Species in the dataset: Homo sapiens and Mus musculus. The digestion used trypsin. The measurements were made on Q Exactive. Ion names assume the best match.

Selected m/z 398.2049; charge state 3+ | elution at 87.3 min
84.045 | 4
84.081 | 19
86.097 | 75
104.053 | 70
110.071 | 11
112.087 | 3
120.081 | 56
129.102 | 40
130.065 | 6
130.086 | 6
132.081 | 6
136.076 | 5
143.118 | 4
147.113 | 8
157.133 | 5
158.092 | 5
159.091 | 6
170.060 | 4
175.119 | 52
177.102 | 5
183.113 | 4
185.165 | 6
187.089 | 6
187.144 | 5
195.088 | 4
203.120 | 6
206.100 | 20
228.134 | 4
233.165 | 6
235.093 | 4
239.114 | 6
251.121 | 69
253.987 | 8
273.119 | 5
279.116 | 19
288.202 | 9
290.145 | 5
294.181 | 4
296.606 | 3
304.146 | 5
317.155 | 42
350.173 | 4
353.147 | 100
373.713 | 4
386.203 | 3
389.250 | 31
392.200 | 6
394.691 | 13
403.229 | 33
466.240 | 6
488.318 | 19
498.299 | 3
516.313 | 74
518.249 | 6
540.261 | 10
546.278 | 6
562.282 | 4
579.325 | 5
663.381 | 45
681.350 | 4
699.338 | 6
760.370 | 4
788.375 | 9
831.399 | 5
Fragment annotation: 175.119 (y1), 288.202 (y2), 389.250 (y3), 488.318 (y4), 540.261 (y10++), 228.134 (b2), 158.092 (y1-NH3), 392.200 (precursor-H2O+++), 86.097 (imm(L/I)), 112.087 (imm(R-NH3))
Candidates:
- LNVGAPDVTLR and a calcium ion in place of two protons (+37.947 Da), position not fixed by the fragments | 90%
Source protein: Neuroblast differentiation-associated protein AHNAK (AHNAK, Q09666)
Taxon: Homo sapiens
Measured neutral mass: 1191.593 Da